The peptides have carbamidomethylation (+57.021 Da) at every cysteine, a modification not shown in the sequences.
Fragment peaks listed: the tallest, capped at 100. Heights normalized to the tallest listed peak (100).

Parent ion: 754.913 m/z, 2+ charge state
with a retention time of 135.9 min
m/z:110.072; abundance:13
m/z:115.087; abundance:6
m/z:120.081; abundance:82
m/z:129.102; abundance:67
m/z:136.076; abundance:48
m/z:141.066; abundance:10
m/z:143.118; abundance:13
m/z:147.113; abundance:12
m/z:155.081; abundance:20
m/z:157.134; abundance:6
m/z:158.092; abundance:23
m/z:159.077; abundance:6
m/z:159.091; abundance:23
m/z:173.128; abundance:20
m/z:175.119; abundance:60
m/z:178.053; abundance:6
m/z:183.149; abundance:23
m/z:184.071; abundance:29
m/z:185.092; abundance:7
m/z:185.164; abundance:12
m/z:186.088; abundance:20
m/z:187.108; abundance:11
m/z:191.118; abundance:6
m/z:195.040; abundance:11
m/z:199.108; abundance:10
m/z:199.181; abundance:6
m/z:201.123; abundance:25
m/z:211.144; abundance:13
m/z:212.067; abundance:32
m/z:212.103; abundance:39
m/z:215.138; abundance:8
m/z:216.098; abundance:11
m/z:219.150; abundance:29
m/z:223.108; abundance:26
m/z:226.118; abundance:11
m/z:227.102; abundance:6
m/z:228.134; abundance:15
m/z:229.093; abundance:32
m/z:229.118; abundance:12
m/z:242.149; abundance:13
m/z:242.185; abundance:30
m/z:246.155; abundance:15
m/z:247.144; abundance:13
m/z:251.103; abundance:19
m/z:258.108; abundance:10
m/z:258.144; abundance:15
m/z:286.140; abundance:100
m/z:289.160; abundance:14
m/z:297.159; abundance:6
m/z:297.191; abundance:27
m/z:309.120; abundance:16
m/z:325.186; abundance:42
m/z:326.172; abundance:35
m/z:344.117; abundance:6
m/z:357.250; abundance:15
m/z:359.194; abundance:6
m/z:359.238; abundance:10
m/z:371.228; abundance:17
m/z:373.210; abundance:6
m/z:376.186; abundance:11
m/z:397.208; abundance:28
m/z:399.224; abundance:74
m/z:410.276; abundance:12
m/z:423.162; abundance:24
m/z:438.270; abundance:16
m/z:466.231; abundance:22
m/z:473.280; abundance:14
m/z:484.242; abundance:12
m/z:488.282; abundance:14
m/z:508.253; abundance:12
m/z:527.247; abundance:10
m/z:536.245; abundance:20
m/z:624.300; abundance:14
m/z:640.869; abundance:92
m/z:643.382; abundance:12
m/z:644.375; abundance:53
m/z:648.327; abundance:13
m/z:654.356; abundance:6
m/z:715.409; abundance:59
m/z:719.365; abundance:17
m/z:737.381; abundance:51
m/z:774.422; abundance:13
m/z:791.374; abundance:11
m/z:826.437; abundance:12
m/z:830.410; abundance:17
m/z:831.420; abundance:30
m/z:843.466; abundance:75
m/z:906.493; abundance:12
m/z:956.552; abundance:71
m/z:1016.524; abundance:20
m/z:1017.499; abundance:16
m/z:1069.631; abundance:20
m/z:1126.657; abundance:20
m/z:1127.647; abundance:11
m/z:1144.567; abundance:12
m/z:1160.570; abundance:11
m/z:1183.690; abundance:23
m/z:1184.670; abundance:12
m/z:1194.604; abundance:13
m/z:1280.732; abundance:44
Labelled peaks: 286.140 int(GID) | 640.869 y13++ | 843.466 y8 | 399.224 int(GIDI) | 956.552 y9 | 175.119 y1 | 715.409 y7 | 644.375 y6 | 1280.732 y13 | 325.186 int(PGGL) | 212.103 int(PGG) | 229.093 b2 | 212.067 b2-NH3 | 423.162 b5-NH3 | 158.092 y1-NH3 | 1069.631 y10 | 536.245 b6-NH3 | 1126.657 y11 | 438.270 int(PGGLL) | 309.120 b3-NH3 | 228.134 int(GGL) | 246.155 y2 | 242.149 int(AGI) | 826.437 y8-NH3 | 359.238 y3
Sequence: NNPGGLLQAGIDIAR - tentative / NNPGGLLQAGVEIAR - speculative
The fragments do not clearly separate these candidates.

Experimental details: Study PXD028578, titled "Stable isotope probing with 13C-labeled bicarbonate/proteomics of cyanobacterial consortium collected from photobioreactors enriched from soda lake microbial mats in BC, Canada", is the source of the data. Experimental condition: organism: cyanobacterial consortium (Candidatus Phormidium alkaliphilum with heterotrophic bacteria); material: cell pellet; treatment: 13C-bicarbonate (2% 13C); setting: stirred photobioreactor, 16:8 h light:dark. The sample was digested using trypsin. Instrument: Q Exactive, HCD.